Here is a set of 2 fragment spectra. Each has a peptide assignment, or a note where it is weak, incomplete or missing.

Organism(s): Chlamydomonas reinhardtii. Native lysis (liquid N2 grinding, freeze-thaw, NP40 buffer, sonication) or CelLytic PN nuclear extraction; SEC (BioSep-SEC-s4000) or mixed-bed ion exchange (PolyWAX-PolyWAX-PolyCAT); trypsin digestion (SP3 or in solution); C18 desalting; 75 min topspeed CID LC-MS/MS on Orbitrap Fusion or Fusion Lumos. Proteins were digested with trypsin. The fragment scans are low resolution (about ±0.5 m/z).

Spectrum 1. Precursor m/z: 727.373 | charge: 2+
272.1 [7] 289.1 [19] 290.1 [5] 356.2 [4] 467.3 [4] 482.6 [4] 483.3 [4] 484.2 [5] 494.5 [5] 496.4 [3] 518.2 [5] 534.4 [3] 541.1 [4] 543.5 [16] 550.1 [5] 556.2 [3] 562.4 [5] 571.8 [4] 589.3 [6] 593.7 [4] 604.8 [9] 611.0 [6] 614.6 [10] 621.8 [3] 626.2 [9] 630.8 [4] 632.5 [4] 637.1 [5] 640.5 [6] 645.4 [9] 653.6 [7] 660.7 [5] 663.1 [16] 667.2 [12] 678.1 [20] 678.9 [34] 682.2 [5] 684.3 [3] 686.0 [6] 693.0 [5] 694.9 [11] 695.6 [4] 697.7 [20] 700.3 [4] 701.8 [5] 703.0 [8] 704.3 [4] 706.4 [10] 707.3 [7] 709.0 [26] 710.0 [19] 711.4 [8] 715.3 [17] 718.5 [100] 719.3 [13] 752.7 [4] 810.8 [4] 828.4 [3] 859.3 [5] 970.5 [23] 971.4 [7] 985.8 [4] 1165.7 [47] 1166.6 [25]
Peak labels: y6 518.2, y7 589.3, y12 970.5, b3 356.2, b4 484.2, y14-H2O^2 604.8, b4-NH3 467.3, b7-NH3 706.4, p-H2O^2 718.5, y12+i 971.4
Suggested sequence: QVQQPAAAAAAGGGEK (0.40)

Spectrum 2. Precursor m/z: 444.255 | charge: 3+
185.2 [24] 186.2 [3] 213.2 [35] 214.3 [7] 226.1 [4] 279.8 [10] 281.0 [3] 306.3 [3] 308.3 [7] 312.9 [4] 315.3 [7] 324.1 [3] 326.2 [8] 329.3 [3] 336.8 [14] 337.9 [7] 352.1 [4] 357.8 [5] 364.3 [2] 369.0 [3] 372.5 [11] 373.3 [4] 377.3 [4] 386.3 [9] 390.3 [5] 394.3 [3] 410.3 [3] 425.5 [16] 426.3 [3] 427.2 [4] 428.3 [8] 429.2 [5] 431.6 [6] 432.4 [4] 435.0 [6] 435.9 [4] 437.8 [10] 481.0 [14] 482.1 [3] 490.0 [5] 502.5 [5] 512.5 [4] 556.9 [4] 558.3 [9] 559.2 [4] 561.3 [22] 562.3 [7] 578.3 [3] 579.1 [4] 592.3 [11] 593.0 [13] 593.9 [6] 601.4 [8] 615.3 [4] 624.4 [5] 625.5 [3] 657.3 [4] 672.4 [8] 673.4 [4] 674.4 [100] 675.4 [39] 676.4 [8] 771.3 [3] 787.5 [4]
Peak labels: none made
Suggested sequence: unidentified